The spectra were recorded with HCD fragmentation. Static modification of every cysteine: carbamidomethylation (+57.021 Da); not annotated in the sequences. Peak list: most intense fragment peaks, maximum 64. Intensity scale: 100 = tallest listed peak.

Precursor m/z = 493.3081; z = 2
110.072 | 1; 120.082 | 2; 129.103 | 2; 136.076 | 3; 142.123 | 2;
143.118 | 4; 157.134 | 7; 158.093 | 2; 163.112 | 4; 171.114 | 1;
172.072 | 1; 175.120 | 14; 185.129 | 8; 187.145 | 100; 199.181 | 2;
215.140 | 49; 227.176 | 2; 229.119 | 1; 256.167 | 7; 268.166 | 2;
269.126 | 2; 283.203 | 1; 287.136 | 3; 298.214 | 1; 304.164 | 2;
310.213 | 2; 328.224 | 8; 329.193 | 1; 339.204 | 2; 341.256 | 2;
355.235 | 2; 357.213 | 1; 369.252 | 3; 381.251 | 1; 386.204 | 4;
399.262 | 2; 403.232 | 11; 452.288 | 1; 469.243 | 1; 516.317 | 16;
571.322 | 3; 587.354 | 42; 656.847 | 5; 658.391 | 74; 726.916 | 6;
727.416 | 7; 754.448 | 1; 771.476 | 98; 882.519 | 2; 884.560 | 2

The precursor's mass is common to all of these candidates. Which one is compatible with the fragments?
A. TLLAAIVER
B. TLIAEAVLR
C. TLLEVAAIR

A = TLLAAIVER.

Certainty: 0.99
Annotated peaks: 187.145 -> a2 | 771.476 -> y7 | 658.391 -> y6 | 215.140 -> b2 | 587.354 -> y5 | 516.317 -> y4 | 175.120 -> y1 | 403.232 -> y3 | 328.224 -> b3 | 185.129 -> LA internal | 256.167 -> LAA internal | 157.134 -> LA-CO internal | 386.204 -> y3-NH3 | 369.252 -> LLAA internal | 287.136 -> y2-NH3 | 304.164 -> y2 | 355.235 -> AAIV internal | 199.181 -> LL-CO internal | 227.176 -> LL internal | 310.213 -> b3-H2O | 399.262 -> b4 | 158.093 -> y1-NH3 | 884.560 -> y8 | 229.119 -> VE internal | 452.288 -> b5-H2O | 298.214 -> LLA internal | 754.448 -> y7-NH3 | 381.251 -> b4-H2O